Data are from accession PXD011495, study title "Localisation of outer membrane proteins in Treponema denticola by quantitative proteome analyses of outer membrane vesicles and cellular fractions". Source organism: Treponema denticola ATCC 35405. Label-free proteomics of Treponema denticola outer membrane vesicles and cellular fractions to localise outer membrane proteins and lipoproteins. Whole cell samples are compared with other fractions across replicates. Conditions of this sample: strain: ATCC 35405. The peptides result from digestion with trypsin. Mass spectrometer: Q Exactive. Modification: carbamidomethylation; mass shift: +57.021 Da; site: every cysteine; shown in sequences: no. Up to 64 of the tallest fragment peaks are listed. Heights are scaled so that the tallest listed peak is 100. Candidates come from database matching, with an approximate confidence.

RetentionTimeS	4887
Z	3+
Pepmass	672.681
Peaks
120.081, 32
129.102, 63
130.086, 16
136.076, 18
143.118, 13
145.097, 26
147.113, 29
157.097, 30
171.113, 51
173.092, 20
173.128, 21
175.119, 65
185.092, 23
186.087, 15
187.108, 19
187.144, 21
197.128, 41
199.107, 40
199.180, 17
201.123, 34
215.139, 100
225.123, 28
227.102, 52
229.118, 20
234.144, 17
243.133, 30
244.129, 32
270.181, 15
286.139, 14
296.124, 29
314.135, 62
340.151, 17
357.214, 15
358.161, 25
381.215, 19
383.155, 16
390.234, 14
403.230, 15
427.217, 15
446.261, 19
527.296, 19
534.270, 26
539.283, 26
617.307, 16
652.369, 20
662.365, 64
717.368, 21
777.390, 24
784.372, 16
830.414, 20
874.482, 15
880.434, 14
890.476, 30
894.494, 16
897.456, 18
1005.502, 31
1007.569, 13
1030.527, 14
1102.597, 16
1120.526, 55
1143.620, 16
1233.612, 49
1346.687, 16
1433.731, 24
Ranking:
- IGVSPESLLDDLDKMLDR [99%]
Chemical formula: C86H146N22O31S; Bond coverage: 14 of 17; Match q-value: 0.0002; Protein: Chaperone protein ClpB (clpB, Q73K92); Residues: 53-70; Order not shown by the fragments: I1-G2, P5-E6, L16-D17
Annotated peaks: y1+ = 175.119, y5+ = 662.365, internal SPE = 314.135, y9+ = 1120.526, b2+ = 171.113, y10+ = 1233.612, internal GVS = 244.129, y8+ = 1005.502, y7+ = 890.476, internal SPE-H2O = 296.124, y4+ = 534.270, y12+ = 1433.731, y6+ = 777.390, y12++ = 717.368, y14++ = 830.414, y10++ = 617.307, y11+ = 1346.687, b4+ = 357.214, y3+ = 403.230, internal PESL = 427.217, b3+ = 270.181, a2+ = 143.118